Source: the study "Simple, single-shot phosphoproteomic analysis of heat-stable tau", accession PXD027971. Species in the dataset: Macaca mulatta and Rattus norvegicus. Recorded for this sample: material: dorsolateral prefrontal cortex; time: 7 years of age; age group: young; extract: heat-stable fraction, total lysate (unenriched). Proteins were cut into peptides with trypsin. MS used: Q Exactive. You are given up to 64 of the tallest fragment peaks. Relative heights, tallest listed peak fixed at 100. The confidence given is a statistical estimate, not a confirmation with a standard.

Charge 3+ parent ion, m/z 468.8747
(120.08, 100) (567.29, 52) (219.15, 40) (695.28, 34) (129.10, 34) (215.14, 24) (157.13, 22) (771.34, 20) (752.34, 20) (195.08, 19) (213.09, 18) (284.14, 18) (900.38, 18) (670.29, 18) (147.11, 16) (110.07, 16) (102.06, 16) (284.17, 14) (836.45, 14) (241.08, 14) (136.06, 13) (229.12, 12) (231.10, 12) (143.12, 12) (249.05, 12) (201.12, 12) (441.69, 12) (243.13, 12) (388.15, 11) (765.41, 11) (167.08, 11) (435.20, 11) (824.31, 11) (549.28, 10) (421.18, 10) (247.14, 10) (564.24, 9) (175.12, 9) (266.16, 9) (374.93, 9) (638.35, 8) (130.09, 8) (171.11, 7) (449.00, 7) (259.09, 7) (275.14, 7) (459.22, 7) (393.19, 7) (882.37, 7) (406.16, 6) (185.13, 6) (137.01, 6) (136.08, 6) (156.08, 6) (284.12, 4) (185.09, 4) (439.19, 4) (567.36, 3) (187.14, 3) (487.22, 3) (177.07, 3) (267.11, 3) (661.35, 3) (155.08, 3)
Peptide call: EEFVETCPGEHK, 0.99
Chemical formula: C60H89N15O22S
Monoisotopic mass: 1403.6027 Da
Precursor error: -0.3 ppm
Share of listed intensity explained: 60%
Bonds covered: 8 of 11
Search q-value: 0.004
Measured neutral mass: 1403.602 Da
Residues the ladder does not order: P8-E10
Labelled peaks:
102.06,a1
110.07,H immonium
120.08,F immonium
129.10,y1-H2O
130.09,y1-NH3
147.11,y1
155.08,int(PG)
201.12,int(VE-CO)
219.15,int(FV-CO)
229.12,int(VE)
231.10,a2
241.08,b2-H2O
247.14,int(FV)
259.09,b2
266.16,y2-H2O
267.11,int(EH)
275.14,y5-H2O^2
284.12,int(PGE)
284.14,y5^2
284.17,y2
388.15,b3-H2O
406.16,b3
421.18,int(PGEH)
441.69,y8-H2O^2
487.22,b4-H2O
549.28,y5-H2O
567.29,y5
670.29,y6
771.34,y7
882.37,y8-H2O
900.38,y8